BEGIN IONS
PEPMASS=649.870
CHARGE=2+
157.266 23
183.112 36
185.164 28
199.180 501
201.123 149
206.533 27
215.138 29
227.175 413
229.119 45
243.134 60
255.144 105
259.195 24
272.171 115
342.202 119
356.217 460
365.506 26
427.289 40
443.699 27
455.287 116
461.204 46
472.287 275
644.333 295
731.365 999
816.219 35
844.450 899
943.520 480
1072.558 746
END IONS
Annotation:
  272.171 y2 +PR
  472.287 y4 +SL
  644.333 y6 +GD
  731.365 y7 +S
  844.450 y8 +L
  943.520 y9 +V
  1072.558 y10 +E
  227.175 b2 +LL
  356.217 b3 +E
  455.287 b4 +V
  255.144 y2-NH3
  199.180 a2
  427.289 a4
  183.112 int(LS-H2O)
  201.123 int(LS)
  215.138 int(LE-CO)
  229.119 int(EV)
  243.134 int(LE)
  342.202 int(LEV)
Call: LLEVLSGDSLPR
Certainty: confident
Modifications: none; Molecular formula: C57H99N15O19; Monoisotopic mass: 1297.7242 Da; Explained intensity: 96%; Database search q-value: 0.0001; Species: Homo sapiens; Observed mass: 1297.725 Da; Peptide ends: one end was not made by the enzyme; Stretches of unproven order: G7-D8, S9-L10, P11-R12

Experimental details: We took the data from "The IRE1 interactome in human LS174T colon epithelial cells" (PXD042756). The analysed material came from Homo sapiens. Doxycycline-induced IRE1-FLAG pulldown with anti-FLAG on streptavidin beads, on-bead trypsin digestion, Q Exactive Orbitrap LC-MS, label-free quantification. The sample: strain: LS174T; material: colon epithelial cell line. The proteins were cleaved with trypsin. The data come from Q Exactive. These are deconvoluted peaks, so an ion of higher charge, the precursor included, can appear at its 1+ m/z.